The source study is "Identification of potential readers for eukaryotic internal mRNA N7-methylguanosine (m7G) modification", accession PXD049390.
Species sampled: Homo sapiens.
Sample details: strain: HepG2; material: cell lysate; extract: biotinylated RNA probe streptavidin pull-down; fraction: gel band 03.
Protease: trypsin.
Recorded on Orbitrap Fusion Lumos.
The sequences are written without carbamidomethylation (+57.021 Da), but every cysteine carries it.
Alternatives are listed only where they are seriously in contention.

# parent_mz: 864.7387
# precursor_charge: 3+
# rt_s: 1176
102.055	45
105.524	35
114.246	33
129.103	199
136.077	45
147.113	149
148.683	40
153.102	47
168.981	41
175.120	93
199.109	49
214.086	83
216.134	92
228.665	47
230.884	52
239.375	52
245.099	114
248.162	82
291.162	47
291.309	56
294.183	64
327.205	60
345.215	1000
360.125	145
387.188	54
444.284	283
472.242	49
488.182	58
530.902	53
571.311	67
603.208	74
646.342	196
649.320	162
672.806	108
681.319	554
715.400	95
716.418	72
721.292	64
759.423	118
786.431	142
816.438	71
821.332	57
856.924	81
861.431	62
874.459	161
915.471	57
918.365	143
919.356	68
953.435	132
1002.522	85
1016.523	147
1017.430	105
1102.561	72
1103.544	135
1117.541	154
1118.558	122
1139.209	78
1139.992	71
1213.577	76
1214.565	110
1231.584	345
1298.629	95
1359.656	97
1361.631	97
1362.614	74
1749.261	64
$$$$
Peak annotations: y1 +K at 147.113, y2 +T at 248.162, y3 +P at 345.215, y4 +V at 444.284, y6 +SD at 646.342, y7 +L at 759.423, y8 +D at 874.459, y9 +Q at 1002.522, y10 +D at 1117.541, y12 +PM(ox) at 1361.631, y12(2+) at 681.319, b2 +SK at 216.134, b7 at 715.400, b8 +T at 816.438, b12 at 1231.584, y1-18 at 129.103, y3-18 at 327.205, y12-64(2+) at 649.320, y12-17(2+) at 672.806, b2-17 at 199.109, b12-18 at 1213.577, b12-17 at 1214.565, internal PM(ox)D at 360.125, internal LESG at 387.188, internal PM(ox)DQ at 488.182, internal PM(ox)DQD at 603.208, imm E at 102.055
Proposed sequence: SKLESGLTNGDEPM(ox)DQDLSDVPTK (high)
Modifications: oxidation on M14; Backbone bonds with an ion: 13 of 23; Protein match: Cleavage and polyadenylation specificity factor subunit 2 (CPSF2, Q9P2I0); Organism: Homo sapiens